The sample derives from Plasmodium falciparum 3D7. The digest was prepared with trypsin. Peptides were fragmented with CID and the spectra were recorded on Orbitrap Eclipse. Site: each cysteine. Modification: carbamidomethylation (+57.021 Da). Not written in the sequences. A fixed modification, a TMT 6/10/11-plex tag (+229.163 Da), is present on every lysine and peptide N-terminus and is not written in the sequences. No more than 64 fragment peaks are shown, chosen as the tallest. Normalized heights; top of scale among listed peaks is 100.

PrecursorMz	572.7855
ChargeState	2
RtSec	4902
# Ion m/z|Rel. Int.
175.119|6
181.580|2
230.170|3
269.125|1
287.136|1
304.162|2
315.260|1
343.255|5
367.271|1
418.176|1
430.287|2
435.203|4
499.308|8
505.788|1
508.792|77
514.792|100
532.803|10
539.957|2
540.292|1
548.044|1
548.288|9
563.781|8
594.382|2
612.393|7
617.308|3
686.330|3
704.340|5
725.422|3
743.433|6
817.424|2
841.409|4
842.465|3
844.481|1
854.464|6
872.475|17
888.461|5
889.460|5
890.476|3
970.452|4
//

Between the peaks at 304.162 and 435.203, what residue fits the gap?
Difference 131.041, in line with methionine (M) (residue mass 131.040).

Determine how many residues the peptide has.
Residue count: 7.

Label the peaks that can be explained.
y1: 175.119
y2: 304.162
y3: 435.203
y4: 548.288
b1: 343.255
b2: 430.287
b5: 841.409
b6: 970.452
y2-NH3: 287.136
y3-NH3: 418.176
y5-H3PO4: 617.308
y6-H3PO4: 704.340
b3-H3PO4: 499.308
b4-H3PO4: 612.393
b5-H3PO4: 743.433
b6-H3PO4: 872.475
a1: 315.260
precursor-H2O(2+): 563.781
cleaved tag: 230.170

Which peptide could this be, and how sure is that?
LSS[Phospho]IMER, 98%